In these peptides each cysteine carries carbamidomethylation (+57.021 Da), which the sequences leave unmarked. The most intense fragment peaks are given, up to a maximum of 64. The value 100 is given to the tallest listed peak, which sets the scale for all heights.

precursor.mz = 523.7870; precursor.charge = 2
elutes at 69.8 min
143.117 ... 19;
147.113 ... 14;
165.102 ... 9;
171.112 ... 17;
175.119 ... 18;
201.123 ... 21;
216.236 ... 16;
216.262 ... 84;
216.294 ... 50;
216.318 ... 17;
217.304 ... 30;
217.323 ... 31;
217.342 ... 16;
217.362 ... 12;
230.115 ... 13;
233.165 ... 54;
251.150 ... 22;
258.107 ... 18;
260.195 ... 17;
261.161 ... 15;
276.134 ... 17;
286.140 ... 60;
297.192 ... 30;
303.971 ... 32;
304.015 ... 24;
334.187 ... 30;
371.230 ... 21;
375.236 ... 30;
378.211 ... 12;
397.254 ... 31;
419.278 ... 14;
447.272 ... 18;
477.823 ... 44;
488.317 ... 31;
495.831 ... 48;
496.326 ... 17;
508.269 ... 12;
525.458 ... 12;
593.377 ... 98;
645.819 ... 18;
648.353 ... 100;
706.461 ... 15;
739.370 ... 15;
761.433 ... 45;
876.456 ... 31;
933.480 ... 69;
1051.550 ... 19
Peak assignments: 175.119 is y1, 375.236 is y3, 488.317 is y4, 648.353 is y5, 761.433 is y6, 876.456 is y7, 933.480 is y8, 171.112 is b2, 286.140 is b3, 143.117 is a2
Ranking:
#1 LGDICISLR (65%)
#2 LGDICLSLR (35%)

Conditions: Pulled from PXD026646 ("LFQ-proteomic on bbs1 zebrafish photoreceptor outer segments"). Sample from Danio rerio. Conditions of this sample: material: photoreceptor outer segments (retina); genotype: bbs1 knockout; time: adult, 5 months; extract: sucrose gradient enriched outer segments. Protease for the digest: trypsin. Fragment spectra were generated by HCD and measured on Q Exactive HF.